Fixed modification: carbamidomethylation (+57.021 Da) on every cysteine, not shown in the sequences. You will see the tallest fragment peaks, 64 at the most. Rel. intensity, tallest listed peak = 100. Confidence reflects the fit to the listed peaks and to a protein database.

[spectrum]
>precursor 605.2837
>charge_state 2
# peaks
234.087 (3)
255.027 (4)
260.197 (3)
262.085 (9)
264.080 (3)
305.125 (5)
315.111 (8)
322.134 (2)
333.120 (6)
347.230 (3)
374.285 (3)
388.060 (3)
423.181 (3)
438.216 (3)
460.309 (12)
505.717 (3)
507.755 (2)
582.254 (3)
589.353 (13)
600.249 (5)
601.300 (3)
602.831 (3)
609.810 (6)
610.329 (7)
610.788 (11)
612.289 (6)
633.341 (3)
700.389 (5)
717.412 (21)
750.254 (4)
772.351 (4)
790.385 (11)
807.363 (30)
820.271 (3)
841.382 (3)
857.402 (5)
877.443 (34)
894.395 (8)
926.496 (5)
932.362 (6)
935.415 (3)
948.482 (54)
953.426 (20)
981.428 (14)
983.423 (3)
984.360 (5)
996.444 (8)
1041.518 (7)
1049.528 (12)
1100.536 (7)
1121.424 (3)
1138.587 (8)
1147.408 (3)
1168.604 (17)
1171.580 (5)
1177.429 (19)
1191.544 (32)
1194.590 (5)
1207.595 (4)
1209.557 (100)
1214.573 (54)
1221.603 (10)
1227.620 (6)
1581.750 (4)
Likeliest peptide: CTACQESIIK
Match confidence: 99%
Modified residues: only the fixed ones
Formula: C48H84N14O18S2
Mass error: -0.1 ppm
Intensity explained: 44%
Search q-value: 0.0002
Source protein: TNF receptor-associated factor 3 (Traf3, Q60803)
Species: Mus musculus
Measured neutral mass: 1208.553 Da
Order taken from the database: S7-I8, I9-K10
Peaks accounted for:
- 1209.557: prec
- 948.482: y8
- 877.443: y7
- 717.412: y6
- 589.353: y5
- 460.309: y4
- 1049.528: y9
- 262.085: b2
- 315.111: b3-H2O
- 333.120: b3
- 932.362: b8-H2O
- 700.389: y6-NH3
- 305.125: a3
- 750.254: b6
- 260.197: y2
- 234.087: a2

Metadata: Source organism: Mus musculus. Peptides were generated by digestion with trypsin. MS used: timsTOF Pro 2. Fragment m/z values are singly charged equivalents where a charge could be assigned, and as recorded otherwise.